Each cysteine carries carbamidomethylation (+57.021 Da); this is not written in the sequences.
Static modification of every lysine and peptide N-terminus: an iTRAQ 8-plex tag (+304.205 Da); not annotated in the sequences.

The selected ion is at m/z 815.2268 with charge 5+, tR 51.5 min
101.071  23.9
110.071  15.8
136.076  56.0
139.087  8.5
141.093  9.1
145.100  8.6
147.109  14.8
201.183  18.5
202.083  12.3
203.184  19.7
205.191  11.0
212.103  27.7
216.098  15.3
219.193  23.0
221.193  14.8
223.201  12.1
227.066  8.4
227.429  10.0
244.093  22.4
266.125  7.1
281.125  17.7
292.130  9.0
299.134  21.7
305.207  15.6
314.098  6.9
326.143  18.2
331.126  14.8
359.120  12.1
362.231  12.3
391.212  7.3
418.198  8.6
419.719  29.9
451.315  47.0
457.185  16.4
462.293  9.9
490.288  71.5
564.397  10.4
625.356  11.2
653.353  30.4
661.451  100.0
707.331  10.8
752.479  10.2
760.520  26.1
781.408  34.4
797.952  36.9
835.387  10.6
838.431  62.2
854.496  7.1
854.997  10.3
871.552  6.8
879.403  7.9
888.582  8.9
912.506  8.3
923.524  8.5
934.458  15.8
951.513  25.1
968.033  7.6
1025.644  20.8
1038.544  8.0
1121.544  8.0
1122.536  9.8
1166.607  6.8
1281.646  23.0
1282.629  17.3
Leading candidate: GQYQGLSQDPNSLSNLDQDLPNNMIHQVPIK, secure, 99%
Modifications: only the fixed ones | Theoretical neutral mass: 4071.0945 Da | Observed mass: 4071.098 Da | Residues the ladder does not order: D9-D19, P21-I25
Annotated peaks:
101.071  23.9 (Imm-Q)
110.071  15.8 (Imm-H)
136.076  56.0 (Imm-Y)
139.087  8.5 (none)
141.093  9.1 (none)
145.100  8.6 (none)
147.109  14.8 (none)
201.183  18.5 (none)
202.083  12.3 (int NS)
203.184  19.7 (none)
205.191  11.0 (none)
212.103  27.7 (int PN)
216.098  15.3 (int SQ)
219.193  23.0 (none)
221.193  14.8 (none)
223.201  12.1 (none)
227.066  8.4 (none)
227.429  10.0 (none)
244.093  22.4 (int QD)
266.125  7.1 (int HQ)
281.125  17.7 (int PNS-18)
292.130  9.0 (int QY)
299.134  21.7 (int PNS)
305.207  15.6 (none)
314.098  6.9 (none)
326.143  18.2 (int PNN)
331.126  14.8 (none)
359.120  12.1 (int DQD)
362.231  12.3 (b1)
391.212  7.3 (none)
418.198  8.6 (none)
419.719  29.9 (none)
451.315  47.0 (y1)
457.185  16.4 (int PNNM)
462.293  9.9 (a2)
490.288  71.5 (b2)
564.397  10.4 (y2)
625.356  11.2 (a3)
653.353  30.4 (b3)
661.451  100.0 (y3)
707.331  10.8 (none)
752.479  10.2 (none)
760.520  26.1 (y4)
781.408  34.4 (b4)
797.952  36.9 (y11(2+))
835.387  10.6 (none)
838.431  62.2 (b5)
854.496  7.1 (y12(2+))
854.997  10.3 (y12(2+) isotope)
871.552  6.8 (y5-17)
879.403  7.9 (none)
888.582  8.9 (y5)
912.506  8.3 (none)
923.524  8.5 (a6)
934.458  15.8 (none)
951.513  25.1 (b6)
968.033  7.6 (none)
1025.644  20.8 (y6)
1038.544  8.0 (b7)
1121.544  8.0 (none)
1122.536  9.8 (none)
1166.607  6.8 (b8)
1281.646  23.0 (none)
1282.629  17.3 (none)

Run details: Origin (species): Capra hircus. Recorded for this sample: strain: Anhui white goat; material: ovary; itraq mix: prepubertal and pubertal ovaries. Proteins were proteolysed with trypsin. Note that the instrument was Q Exactive HF.